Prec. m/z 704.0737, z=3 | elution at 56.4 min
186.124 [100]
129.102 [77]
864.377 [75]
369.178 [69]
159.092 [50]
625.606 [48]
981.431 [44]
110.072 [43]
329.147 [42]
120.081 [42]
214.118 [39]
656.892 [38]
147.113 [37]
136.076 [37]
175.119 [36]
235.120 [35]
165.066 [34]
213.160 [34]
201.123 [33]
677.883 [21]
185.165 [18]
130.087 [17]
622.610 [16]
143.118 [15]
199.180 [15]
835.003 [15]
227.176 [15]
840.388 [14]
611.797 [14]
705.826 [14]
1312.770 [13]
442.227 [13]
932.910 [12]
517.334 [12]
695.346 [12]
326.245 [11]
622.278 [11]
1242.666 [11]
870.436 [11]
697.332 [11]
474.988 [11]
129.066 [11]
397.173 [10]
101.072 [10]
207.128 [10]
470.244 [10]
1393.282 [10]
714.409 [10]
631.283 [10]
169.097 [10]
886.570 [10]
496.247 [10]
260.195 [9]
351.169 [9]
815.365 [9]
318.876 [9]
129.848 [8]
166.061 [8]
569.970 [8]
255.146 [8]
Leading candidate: NVDILKDPETVKQLGSILK (99%)
PTMs: none; Formula: C94H164N24O30; Calculated mass: 2109.2045 Da; Precursor error: -2.5 ppm; Matched intensity: 32%; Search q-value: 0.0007; From protein: Exportin-1 (XPO1, O14980); Residues: 675-693; Order not shown by the fragments: N1-V2, L5-K6, P8-V11, K12-L14, G15-I17
Labelled peaks: imm Q (101.072) | y1-H2O (129.102) | y1-NH3 (130.087) | y1 (147.113) | a2 (186.124) | b2 (214.118) | y2 (260.195) | b3 (329.147) | b4 (442.227) | y5 (517.334) | y12^2 (656.892) | y13^2 (714.409) | y15^2 (835.003) | y8 (886.570) | y12 (1312.770)

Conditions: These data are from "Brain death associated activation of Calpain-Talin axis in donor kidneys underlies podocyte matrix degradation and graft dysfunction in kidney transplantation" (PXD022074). Sample origin: Homo sapiens. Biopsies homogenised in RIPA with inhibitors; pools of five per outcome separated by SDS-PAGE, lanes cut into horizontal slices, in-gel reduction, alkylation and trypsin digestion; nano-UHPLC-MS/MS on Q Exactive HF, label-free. The digesting enzyme was trypsin. Instrument: Q Exactive HF.